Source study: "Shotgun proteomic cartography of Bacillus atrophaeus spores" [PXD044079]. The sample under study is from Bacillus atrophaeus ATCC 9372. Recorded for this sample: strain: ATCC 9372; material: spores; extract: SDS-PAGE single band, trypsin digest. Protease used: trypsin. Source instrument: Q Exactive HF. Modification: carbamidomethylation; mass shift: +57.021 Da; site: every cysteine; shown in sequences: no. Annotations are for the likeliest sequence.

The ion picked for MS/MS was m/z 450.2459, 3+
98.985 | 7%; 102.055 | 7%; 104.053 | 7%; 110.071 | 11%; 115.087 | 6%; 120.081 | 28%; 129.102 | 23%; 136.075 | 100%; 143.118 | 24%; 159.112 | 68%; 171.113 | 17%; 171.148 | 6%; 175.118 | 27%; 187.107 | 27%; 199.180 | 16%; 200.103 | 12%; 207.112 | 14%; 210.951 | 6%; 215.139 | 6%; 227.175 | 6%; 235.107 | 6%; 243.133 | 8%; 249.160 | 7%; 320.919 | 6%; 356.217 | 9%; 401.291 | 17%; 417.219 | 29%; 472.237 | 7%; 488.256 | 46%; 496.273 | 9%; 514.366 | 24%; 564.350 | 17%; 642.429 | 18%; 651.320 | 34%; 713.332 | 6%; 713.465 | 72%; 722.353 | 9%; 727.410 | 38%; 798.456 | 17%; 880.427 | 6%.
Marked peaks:
136.075,imm(Y)
488.256,y4
651.320,y5
417.219,y3
175.118,y1
199.180,a2
722.353,y6
356.217,b3
102.055,imm(E)
880.427,y8
227.175,b2
What it could be:
1) IIELSAAYANQR (0.99)
PTMs: none; Formula: C59H97N17O19; Monoisotopic mass: 1347.7147 Da; Precursor mass error: +0.9 ppm; Explained intensity: 36%; Cleavages seen: 8 of 11; Protein: FAD dependent acyl-CoA dehydrogenase (BATR1942_14330, A0ABN3ZFG1); Residues: 280-291; Neutral mass: 1347.716 Da; Stretches of unproven order: S5-A6, N10-Q11